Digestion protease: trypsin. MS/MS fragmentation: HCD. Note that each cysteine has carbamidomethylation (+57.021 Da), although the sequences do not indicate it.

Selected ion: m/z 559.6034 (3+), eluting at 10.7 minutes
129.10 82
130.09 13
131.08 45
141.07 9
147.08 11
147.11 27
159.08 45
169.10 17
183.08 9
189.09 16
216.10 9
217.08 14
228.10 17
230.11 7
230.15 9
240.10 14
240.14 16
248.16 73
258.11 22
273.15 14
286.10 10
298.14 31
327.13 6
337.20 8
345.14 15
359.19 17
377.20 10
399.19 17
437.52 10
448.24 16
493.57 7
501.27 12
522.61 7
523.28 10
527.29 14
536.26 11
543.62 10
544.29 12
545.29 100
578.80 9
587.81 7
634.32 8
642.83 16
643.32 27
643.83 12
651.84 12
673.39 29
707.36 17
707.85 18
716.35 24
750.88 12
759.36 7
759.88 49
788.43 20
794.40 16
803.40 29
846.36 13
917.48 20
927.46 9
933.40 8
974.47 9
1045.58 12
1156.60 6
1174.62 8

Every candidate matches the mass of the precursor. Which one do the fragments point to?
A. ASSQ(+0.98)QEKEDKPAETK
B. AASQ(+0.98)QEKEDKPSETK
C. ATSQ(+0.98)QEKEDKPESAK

Selected: A, ASSQ(+0.98)QEKEDKPAETK. Count of matched b and y ions: 16 for A, 5 for B and 2 for C.

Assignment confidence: strong, 85%
Lower-ranked matches: ASSQQ(+0.98)EKEDKPAETK (very weak, 15%)
Ion assignments under the best match:
129.10	y1-H2O+
130.09	y1-NH3+
131.08	a2+
141.07	b2-H2O+
147.11	y1+
159.08	b2+
169.10	int. PA
189.09	int. SQ(+0.98)-CO
217.08	int. SQ(+0.98)
228.10	b3-H2O+
230.11	int. Q(+0.98)Q-CO
230.15	y2-H2O+
248.16	y2+
258.11	int. Q(+0.98)Q
273.15	y5++
298.14	int. PAE
327.13	int. SQ(+0.98)Q-H2O
337.20	y6++
345.14	int. SQ(+0.98)Q
359.19	y3-H2O+
377.20	y3+
399.19	int. PAET
448.24	y4+
501.27	int. KEDK
523.28	y9++
527.29	y5-H2O+
545.29	y5+
578.80	y10-H2O++
587.81	y10++
642.83	y11-H2O++
643.32	y11-NH3++
651.84	y11++
673.39	y6+
707.36	y12-H2O++
707.85	y12-NH3++
716.35	y12++
750.88	y13-H2O++
759.88	y13++
788.43	y7+
794.40	y14-H2O++
803.40	y14++
917.48	y8+
1156.60	y10-H2O+
1174.62	y10+